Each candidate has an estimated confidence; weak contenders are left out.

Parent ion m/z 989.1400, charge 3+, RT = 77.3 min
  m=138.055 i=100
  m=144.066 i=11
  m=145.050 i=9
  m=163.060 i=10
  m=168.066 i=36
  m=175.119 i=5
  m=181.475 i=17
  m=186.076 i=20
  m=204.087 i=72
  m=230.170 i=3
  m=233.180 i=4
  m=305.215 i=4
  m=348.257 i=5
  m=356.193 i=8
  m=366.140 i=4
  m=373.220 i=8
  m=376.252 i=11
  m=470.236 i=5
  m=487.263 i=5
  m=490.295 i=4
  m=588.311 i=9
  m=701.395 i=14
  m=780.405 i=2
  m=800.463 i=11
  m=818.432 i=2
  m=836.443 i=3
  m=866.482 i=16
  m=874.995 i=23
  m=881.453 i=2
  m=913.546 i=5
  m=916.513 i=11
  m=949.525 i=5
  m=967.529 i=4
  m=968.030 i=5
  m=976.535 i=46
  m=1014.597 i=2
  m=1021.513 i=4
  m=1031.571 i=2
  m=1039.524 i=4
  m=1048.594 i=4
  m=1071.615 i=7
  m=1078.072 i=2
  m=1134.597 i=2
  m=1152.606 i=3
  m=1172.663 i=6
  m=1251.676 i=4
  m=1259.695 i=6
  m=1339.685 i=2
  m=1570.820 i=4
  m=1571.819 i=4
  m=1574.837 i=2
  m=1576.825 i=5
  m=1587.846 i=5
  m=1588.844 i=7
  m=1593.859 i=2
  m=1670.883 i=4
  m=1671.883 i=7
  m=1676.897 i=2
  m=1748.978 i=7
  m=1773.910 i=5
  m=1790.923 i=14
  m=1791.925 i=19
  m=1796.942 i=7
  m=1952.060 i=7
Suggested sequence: [TMTpro]-AN[Glycan:HexNAc2Hex5]STGTLVITNPTR
Est. probability: 90%
Chemical formula: C114[13C]7H206N22[15N]2O60
Error: +0.0 ppm
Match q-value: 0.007
Source protein: Contactin-1 (Cntn1, P12960)
Organism: Mus musculus
Fragment annotation: HexNAc fragment (138.055) | HexNAc fragment (144.066) | HexNAc-2H2O (168.066) | y1+ (175.119) | HexNAc-H2O (186.076) | HexNAc (204.087) | intact tag (305.215) | a1+ (348.257) | y3-NH3+ (356.193) | HexHexNAc (366.140) | y3+ (373.220) | b1+ (376.252) | y4-NH3+ (470.236) | y4+ (487.263) | b2+ (490.295) | y5+ (588.311) | y6+ (701.395) | y7+ (800.463) | b6-H2O+ (818.432) | b6+ (836.443) | Y0++ (874.995) | y8+ (913.546) | b7+ (949.525) | Y1++ (976.535) | y9+ (1014.597) | b8-NH3+ (1031.571) | b8+ (1048.594) | y10+ (1071.615) | Y2++ (1078.072) | y11+ (1172.663) | y12+ (1259.695) | Y0+ (1748.978) | Y1+ (1952.060)

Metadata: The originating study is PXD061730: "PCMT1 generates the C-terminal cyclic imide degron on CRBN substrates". Species in the dataset: Homo sapiens and Mus musculus. Sample conditions: run type: fraction series; material: hippocampus; tmt channels: wild type and Crbn knockout mice (4 each); fraction: 7. Enzyme: trypsin. The mass spectrometer used was Orbitrap Eclipse, with HCD as the fragmentation method.